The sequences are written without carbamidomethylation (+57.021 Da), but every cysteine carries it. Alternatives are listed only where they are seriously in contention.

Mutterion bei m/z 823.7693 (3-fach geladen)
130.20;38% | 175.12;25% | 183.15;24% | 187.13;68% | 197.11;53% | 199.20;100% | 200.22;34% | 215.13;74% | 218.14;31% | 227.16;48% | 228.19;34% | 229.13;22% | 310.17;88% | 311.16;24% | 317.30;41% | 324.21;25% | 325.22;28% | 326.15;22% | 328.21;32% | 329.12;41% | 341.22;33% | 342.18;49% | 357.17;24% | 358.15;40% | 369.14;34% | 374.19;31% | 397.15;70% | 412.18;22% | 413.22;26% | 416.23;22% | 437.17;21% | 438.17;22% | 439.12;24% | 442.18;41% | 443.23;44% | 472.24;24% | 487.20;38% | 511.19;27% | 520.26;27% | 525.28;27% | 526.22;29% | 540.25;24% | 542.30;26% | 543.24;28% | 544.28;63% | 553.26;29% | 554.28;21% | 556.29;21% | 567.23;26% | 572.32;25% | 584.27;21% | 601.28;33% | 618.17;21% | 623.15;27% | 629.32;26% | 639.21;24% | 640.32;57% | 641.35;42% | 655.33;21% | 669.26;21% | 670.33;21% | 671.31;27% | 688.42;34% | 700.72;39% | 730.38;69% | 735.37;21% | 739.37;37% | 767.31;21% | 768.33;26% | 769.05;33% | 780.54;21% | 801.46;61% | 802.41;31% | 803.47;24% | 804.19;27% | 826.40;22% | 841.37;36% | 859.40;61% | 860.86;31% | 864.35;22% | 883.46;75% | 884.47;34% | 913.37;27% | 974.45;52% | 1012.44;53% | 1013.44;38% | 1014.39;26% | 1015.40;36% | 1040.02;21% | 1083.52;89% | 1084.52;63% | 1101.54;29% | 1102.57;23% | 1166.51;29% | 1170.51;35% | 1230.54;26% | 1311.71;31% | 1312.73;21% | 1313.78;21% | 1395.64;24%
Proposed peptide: ITLLDVNLEDLM[Oxidation]AEGSVSHVVAK - 99%
Molecular formula: C107H181N27O37S | Precursor mass error: +1.1 ppm | Organism: Trichodesmium erythraeum | Observed mass: 2468.286 Da | Stretches of unproven order: I1-T2, N7-E9, D10-L11, A22-K23
Fragment annotation: 1083.52 -> y11, 310.17 -> b3-18, 883.46 -> y9, 215.13 -> b2, 187.13 -> a2, 1084.52 -> y11 M+1, 640.32 -> y6, 1012.44 -> y10, 197.11 -> b2-18, 317.30 -> y3, 1013.44 -> y10 M+1, 487.20 -> y14^3+, 739.37 -> y7, 1015.40 -> y19^2+, 884.47 -> y9 M+1, 328.21 -> b3, 218.14 -> y2, 553.26 -> y5, 542.30 -> y11^2+, 1230.54 -> y12, 416.23 -> y4, 826.40 -> y8, 556.29 -> b5, 655.33 -> b6

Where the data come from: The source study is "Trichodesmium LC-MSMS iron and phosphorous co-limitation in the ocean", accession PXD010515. The origin of the sample is Trichodesmium erythraeum IMS101. Conditions of this sample: strain: IMS101. Protease used: trypsin. The instrument was Orbitrap Fusion. Fragment masses are of low resolution, good to about 0.5 m/z.